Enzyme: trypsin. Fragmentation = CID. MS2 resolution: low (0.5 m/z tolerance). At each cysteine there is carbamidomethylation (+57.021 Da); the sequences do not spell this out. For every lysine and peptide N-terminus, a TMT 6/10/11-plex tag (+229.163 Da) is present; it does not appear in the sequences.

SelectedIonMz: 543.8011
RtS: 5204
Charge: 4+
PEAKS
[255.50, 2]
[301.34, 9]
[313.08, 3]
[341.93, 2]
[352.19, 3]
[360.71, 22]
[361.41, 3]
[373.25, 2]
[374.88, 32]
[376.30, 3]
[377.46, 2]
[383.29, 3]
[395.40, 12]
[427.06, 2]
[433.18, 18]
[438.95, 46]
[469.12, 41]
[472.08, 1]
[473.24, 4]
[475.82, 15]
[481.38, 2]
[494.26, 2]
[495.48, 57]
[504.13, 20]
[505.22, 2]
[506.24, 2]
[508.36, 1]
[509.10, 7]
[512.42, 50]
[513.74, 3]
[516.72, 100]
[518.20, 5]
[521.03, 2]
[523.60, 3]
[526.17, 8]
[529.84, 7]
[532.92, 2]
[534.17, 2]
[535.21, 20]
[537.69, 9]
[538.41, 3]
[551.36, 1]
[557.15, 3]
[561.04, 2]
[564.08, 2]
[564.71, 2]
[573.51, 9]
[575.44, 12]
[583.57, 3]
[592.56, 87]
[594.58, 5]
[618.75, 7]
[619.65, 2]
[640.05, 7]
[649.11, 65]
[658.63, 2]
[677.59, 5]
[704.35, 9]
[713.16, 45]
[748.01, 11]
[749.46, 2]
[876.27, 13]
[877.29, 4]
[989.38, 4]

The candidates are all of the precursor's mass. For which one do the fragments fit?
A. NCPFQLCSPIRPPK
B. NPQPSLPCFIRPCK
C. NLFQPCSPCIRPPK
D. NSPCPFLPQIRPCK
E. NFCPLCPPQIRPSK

Chosen: A (NCPFQLCSPIRPPK).

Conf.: firm
Explained peaks: {"b_3²⁺": 301.34, "y_1": 376.30, "y_8³⁺": 395.40, "y_9³⁺": 433.18, "y_2": 473.24, "y_10³⁺": 475.82, "b_2": 504.13, "b_2 M+1": 505.22, "y_7²⁺": 512.42, "b_7²⁺": 575.44, "y_8²⁺": 592.56, "b_8²⁺": 618.75, "y_9²⁺": 649.11, "y_10-NH3²⁺ or y_10-H2O²⁺": 704.35, "y_10²⁺": 713.16, "b_4": 748.01, "b_5": 876.27, "b_5 M+1": 877.29, "b_6": 989.38}